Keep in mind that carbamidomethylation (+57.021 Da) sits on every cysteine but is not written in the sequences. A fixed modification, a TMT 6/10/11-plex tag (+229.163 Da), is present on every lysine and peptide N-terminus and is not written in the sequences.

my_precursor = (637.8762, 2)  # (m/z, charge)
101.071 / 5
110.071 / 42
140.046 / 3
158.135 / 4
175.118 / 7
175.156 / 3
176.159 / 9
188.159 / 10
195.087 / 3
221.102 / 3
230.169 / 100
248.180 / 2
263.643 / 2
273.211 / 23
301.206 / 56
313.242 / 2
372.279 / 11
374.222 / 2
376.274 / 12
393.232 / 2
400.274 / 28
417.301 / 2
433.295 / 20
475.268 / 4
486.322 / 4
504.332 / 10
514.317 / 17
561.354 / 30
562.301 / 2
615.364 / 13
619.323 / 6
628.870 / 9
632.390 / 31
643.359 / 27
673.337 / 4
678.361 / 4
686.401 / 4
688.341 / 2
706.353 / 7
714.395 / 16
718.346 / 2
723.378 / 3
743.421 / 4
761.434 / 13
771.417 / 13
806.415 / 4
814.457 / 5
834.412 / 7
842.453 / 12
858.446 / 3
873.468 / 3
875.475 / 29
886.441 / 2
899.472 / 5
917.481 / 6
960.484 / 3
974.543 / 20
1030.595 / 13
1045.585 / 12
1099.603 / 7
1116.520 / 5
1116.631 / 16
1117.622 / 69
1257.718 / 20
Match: AVNEAGAGK
Estimated confidence: near certain
Calculated monoisotopic mass: 1273.7396 Da
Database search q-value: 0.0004
Source protein: Fibronectin type-III domain-containing protein (NEMVEDRAFT_v1g243939, A7SAC4)
Taxon: Nematostella vectensis
Precursor neutral mass: 1273.738 Da
Stretches of unproven order: none
Identified fragments: intact tag = 230.169, b1 = 301.206, y5 = 632.390, y4 = 561.354, y7 = 875.475, b2 = 400.274, b4 = 643.359, a1 = 273.211, y2 = 433.295, y8 = 974.543, b3 = 514.317, b5 = 714.395, y5-NH3 = 615.364, b6 = 771.417, y6 = 761.434, y1 = 376.274, b7 = 842.453, a2 = 372.279, y3 = 504.332, precursor-H2O 2+ = 628.870, b8 = 899.472, a7 = 814.457, a3 = 486.322, y6-H2O = 743.421, a5 = 686.401, y7-NH3 = 858.446

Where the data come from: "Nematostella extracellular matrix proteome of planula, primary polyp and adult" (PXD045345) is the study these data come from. Species sampled: Nematostella vectensis. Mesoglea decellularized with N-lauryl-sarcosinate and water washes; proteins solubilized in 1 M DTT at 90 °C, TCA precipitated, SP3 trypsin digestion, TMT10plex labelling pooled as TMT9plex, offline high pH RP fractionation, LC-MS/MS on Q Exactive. Recorded for this sample: material: decellularized mesoglea (extracellular matrix). Protease for the digest: trypsin. Measurements were performed with Q Exactive as the instrument.